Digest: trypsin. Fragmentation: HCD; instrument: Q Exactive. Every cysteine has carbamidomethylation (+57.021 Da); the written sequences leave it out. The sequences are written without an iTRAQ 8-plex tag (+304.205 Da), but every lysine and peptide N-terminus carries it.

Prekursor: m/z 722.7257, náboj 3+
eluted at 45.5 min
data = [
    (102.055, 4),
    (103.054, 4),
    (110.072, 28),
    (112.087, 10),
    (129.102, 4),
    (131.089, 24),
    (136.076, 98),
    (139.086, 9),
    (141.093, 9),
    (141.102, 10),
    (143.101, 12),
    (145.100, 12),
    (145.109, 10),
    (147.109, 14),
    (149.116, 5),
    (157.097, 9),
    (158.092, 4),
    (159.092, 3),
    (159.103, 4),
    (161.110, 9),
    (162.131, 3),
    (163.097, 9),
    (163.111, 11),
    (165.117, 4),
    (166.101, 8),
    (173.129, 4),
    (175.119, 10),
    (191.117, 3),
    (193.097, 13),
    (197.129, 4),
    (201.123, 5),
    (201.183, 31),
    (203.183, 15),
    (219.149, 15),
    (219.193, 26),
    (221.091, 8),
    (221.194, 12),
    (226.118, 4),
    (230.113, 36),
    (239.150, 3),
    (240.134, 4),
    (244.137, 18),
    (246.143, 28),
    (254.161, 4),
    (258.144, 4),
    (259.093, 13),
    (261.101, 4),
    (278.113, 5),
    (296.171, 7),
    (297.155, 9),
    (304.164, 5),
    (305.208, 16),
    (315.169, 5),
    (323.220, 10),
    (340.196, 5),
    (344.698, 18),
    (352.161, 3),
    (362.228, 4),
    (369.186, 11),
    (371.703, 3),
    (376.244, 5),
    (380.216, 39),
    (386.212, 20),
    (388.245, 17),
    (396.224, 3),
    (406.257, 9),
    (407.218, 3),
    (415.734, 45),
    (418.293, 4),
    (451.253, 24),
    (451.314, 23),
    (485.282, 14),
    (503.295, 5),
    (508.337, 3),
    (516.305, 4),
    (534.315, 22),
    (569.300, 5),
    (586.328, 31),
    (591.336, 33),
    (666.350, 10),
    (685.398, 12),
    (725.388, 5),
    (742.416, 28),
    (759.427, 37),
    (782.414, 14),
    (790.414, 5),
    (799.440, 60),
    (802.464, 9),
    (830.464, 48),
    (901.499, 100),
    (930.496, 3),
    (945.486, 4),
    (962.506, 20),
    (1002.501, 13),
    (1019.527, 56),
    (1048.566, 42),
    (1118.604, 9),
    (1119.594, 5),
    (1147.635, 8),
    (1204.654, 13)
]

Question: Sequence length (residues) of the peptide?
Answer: A total of 19 residues.

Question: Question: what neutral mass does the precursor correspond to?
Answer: Neutral mass = 3 × (m/z − 1.00728) = 2165.155 Da.

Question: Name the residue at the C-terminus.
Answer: Asparagine [N].

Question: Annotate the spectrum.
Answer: 112.087 (imm R-NH3), 129.102 (internal VG-CO), 136.076 (imm Y), 157.097 (internal VG), 173.129 (internal VT-CO), 193.097 (internal GY-CO), 201.123 (internal VT), 221.091 (internal GY), 226.118 (internal GPA), 230.113 (y2), 240.134 (internal PAA), 254.161 (internal RP), 258.144 (internal GVT), 278.113 (internal GYG), 297.155 (internal GPAA), 304.164 (internal FVG), 369.186 (y3-NH3), 386.212 (y3), 406.257 (b1), 485.282 (y4), 516.305 (b2-H2O), 534.315 (b2), 569.300 (y5-NH3), 586.328 (y5), 591.336 (b3), 685.398 (y6), 725.388 (y7-NH3), 742.416 (y7), 759.427 (b5), 782.414 (y8-NH3), 799.440 (y8), 802.464 (a6), 830.464 (b6), 901.499 (b7), 945.486 (y9-NH3), 962.506 (y9), 1002.501 (y10-NH3), 1019.527 (y10), 1048.566 (b8), 1118.604 (y11), 1147.635 (b9), 1204.654 (b10)

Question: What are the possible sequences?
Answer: TQGPAAAFVGYGGVTVRPN 0.99

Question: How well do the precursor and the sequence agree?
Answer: Error in ppm: +0.8 (calculated m/z 722.7251).